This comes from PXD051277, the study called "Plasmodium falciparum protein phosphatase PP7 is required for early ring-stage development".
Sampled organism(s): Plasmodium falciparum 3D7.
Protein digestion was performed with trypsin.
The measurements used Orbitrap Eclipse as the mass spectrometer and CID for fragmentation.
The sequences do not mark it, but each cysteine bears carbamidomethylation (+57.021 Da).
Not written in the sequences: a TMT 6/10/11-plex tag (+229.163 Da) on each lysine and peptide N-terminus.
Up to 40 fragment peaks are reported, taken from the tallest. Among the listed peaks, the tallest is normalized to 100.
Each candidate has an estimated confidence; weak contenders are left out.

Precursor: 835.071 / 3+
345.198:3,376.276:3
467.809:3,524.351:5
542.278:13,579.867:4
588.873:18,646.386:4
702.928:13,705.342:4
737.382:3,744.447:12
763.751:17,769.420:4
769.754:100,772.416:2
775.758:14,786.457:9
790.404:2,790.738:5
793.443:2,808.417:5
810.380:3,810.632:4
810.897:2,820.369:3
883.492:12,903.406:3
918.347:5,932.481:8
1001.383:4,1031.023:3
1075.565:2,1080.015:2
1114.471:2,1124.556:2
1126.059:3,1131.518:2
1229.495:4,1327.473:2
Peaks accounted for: 376.276 y1; 467.809 y4^2+; 524.351 y5^2+; 588.873 y6^2+; 646.386 y7^2+; 702.928 y8^2+; 793.443 y9^2+; 932.481 y11^2+; 1080.015 y13^2+; 345.198 b1; 918.347 b5; 1327.473 b8; 579.867 y6-H2O^2+; 744.447 y9-H3PO4^2+; 883.492 y11-H3PO4^2+; 1031.023 y13-H3PO4^2+; 542.278 b3-H3PO4; 705.342 b4-H3PO4; 820.369 b5-H3PO4; 1001.383 b6-H3PO4; 1114.471 b7-H3PO4; 1229.495 b8-H3PO4
Call: DNT(ph)YDT(ph)LDELSNKK
Confidence in the match: confident
Molecular formula: C93[13C]12H172N21[15N]3O41P2
Bonds covered: 9 of 13
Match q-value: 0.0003
From protein: RAVE complex protein Rav1 C-terminal domain-containing protein (PF3D7_0804500, A0A143ZZV5)
Location: 2486-2499
Order taken from the database: N2-T3, Y4-D5, S11-K13